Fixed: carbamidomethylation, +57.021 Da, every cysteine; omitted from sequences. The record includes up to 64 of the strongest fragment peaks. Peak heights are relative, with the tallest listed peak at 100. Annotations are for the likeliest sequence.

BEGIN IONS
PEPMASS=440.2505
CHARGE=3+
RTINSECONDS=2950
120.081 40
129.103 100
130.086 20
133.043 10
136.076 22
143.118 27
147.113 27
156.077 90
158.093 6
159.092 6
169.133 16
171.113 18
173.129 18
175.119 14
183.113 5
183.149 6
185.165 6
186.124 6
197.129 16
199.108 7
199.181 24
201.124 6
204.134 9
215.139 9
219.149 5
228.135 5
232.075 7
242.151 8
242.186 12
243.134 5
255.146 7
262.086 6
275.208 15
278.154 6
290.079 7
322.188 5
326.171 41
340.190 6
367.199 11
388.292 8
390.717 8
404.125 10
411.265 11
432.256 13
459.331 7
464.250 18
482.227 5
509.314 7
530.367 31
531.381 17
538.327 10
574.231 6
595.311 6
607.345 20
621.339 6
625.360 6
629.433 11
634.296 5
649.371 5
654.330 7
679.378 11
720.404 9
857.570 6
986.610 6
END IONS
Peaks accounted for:
y1 147.11
y2 204.13
y3 367.20
y4 482.23
y5 595.31
b2 242.19
y1-H2O 129.10
y1-NH3 130.09
y2-H2O 186.12
b5-NH3 509.31
Imm-Y 136.08
Peptide matches:
  KLGLNPTIDYGK | fairly confident
Chemical formula: C60H99N15O18
Theoretical neutral mass: 1317.7293 Da
Bonds covered: 6 of 11
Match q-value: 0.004

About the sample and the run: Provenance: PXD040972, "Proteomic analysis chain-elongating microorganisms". The peptides come from proteins digested with trypsin. The fragmentation method was HCD, and the measurements were made on Q Exactive.